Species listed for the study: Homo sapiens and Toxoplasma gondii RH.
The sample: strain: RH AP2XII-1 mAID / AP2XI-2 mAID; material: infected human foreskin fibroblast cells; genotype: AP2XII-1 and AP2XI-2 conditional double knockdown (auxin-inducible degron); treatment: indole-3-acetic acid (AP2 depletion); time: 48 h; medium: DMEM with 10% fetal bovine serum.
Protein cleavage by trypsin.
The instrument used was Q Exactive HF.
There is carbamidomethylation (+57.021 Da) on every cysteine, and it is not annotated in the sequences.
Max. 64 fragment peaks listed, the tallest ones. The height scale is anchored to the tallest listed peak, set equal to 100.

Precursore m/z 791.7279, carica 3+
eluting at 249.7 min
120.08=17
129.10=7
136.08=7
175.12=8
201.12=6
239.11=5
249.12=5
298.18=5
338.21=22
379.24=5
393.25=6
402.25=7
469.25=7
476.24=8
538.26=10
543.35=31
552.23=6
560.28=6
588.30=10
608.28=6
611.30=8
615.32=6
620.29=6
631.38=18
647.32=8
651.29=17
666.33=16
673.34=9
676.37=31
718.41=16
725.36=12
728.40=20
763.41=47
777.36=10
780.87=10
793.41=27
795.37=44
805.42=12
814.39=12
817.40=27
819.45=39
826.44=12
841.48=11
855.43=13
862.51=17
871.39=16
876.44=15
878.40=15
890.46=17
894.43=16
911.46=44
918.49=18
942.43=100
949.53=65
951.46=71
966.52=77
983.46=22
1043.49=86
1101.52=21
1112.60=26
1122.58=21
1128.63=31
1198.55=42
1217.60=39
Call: EFIKDILNEDLTFEQAYER
Reliability: very strong, 99%
Runners-up: n/a
Modified residues: none | Elemental formula: C107H161N25O36 | Order taken from the database: F2-I6, L7-D10, A16-E18
Marked peaks:
120.08=17 <Imm-F>
129.10=7 <n/a>
136.08=7 <Imm-Y>
175.12=8 <y1>
201.12=6 <n/a>
239.11=5 <n/a>
249.12=5 <a2>
298.18=5 <n/a>
338.21=22 <n/a>
379.24=5 <n/a>
393.25=6 <n/a>
402.25=7 <n/a>
469.25=7 <n/a>
476.24=8 <n/a>
538.26=10 <y4>
543.35=31 <n/a>
552.23=6 <n/a>
560.28=6 <n/a>
588.30=10 <n/a>
608.28=6 <n/a>
611.30=8 <n/a>
615.32=6 <b5-H2O>
620.29=6 <n/a>
631.38=18 <n/a>
647.32=8 <n/a>
651.29=17 <n/a>
666.33=16 <y5>
673.34=9 <n/a>
676.37=31 <n/a>
718.41=16 <n/a>
725.36=12 <n/a>
728.40=20 <b6-H2O>
763.41=47 <n/a>
777.36=10 <y6-H2O>
780.87=10 <n/a>
793.41=27 <n/a>
795.37=44 <y6>
805.42=12 <n/a>
814.39=12 <y13++>
817.40=27 <n/a>
819.45=39 <n/a>
826.44=12 <n/a>
841.48=11 <b7-H2O>
855.43=13 <n/a>
862.51=17 <n/a>
871.39=16 <n/a>
876.44=15 <n/a>
878.40=15 <n/a>
890.46=17 <n/a>
894.43=16 <n/a>
911.46=44 <n/a>
918.49=18 <n/a>
942.43=100 <y7>
949.53=65 <n/a>
951.46=71 <n/a>
966.52=77 <n/a>
983.46=22 <n/a>
1043.49=86 <y8>
1101.52=21 <n/a>
1112.60=26 <n/a>
1122.58=21 <y18++>
1128.63=31 <n/a>
1198.55=42 <n/a>
1217.60=39 <b10>